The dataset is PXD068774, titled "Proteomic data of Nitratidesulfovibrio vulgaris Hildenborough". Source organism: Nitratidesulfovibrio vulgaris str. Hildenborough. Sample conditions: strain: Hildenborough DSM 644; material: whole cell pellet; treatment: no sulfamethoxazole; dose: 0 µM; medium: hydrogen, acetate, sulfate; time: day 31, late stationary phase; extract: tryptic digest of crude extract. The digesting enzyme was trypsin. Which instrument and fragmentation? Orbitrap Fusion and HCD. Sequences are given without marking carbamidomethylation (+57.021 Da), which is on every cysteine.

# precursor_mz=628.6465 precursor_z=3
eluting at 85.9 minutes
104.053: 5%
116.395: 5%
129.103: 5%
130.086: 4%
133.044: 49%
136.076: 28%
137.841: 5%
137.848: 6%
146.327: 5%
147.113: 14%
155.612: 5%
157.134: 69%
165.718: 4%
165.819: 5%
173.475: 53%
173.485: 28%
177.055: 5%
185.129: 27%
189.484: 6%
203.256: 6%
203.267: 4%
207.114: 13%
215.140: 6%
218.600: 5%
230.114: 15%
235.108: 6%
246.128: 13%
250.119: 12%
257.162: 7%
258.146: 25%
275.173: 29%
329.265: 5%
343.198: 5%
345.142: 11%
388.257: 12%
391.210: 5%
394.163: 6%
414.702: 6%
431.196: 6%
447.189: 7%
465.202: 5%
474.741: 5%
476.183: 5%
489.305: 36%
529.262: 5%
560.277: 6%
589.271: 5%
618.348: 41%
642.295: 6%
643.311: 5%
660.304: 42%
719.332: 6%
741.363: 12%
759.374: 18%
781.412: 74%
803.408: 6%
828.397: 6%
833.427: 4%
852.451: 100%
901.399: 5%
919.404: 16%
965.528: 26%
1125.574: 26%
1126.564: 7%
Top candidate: ALMDTGAVCIAYETIQK (confident)
PTMs: only the fixed ones | Formula: C81H134N20O27S2 | Bonds covered: 13 of 16 | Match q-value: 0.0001 | Protein match: Alanine dehydrogenase (ald, Q72EK7) | Residues the ladder does not order: A1-L2, M3-D4, T5-G6
What each peak is:
mz,ion
147.113,y1
275.173,y2
388.257,y3
489.305,y4
618.348,y5
781.412,y6
391.210,y6++
852.451,y7
965.528,y8
1125.574,y9
185.129,b2
431.196,b4
589.271,b6
660.304,b7
759.374,b8
919.404,b9
129.103,y1-H2O
130.086,y1-NH3
257.162,y2-H2O
258.146,y2-NH3
642.295,b7-H2O
741.363,b8-H2O
901.399,b9-H2O
157.134,a2
207.114,internal AY-CO
215.140,internal TI
230.114,internal TGA
235.108,internal AY
343.198,internal TIQ
345.142,internal DTGA
394.163,internal YET
465.202,internal AYET
104.053,M immonium
133.044,C(cam) immonium
136.076,Y immonium